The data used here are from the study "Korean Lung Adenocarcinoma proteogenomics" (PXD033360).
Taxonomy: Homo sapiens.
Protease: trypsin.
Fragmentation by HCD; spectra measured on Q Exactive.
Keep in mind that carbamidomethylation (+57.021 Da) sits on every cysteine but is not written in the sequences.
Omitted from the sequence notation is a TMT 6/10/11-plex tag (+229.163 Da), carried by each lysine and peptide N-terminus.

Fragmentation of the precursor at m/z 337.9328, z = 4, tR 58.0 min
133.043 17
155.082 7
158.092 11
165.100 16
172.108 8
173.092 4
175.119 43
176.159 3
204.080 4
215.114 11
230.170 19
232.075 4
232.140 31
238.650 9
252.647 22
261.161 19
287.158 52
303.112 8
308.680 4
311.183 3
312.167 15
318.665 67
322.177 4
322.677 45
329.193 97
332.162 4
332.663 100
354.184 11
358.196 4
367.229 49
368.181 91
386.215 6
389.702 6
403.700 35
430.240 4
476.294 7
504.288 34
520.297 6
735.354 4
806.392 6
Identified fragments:
- y1, 175.119
- y2, 232.140
- y3, 329.193
- y3++, 165.100
- y4, 430.240
- b1, 367.229
- b2, 504.288
- b2++, 252.647
- b3++, 332.663
- b4, 735.354
- b4++, 368.181
- b5, 806.392
- b5++, 403.700
- y1-NH3, 158.092
- y2-NH3, 215.114
- y3-H2O, 311.183
- y3-NH3, 312.167
- a2, 476.294
- int PG, 155.082
- int CA-CO, 204.080
- int CA, 232.075
- int CAA, 303.112
- immonium C(cam), 133.043
- tag ion, 230.170
Hits: {"HHCAAITPGR": "very high, 99%"}
Modified residues: only the fixed ones
Theoretical neutral mass: 1347.7033 Da
Precursor error: -0.9 ppm
Cleavages seen: 9 of 9
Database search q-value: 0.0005
Protein: Golgi apparatus protein 1 (GLG1, Q92896)
Species: Homo sapiens
Order not shown by the fragments: none